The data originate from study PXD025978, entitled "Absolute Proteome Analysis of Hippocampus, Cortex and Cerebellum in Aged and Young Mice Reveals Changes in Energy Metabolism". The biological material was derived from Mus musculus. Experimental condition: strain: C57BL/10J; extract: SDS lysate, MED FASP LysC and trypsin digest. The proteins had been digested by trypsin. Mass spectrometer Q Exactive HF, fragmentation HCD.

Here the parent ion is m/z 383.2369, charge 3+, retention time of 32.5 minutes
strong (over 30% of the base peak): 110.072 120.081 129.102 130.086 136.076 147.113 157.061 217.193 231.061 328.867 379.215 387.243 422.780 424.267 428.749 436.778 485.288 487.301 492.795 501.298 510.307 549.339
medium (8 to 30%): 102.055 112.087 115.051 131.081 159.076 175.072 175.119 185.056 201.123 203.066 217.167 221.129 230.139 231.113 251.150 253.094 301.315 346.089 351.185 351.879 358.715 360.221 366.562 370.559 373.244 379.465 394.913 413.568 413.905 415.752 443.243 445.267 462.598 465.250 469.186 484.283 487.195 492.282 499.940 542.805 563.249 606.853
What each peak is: 147.113 = y1 +K, 387.243 = b6++, 436.778 = b7++ +V, 501.298 = b8++ +E, 129.102 = y1-H2O, 130.086 = y1-NH3, 487.301 = y8-H2O++, 102.055 = immonium E, 112.087 = immonium R-NH3, 136.076 = immonium Y
Candidate peptides: {"RIRLYAVEK": 0.90}
Intensity explained: 26%
Bonds covered: 3 of 8
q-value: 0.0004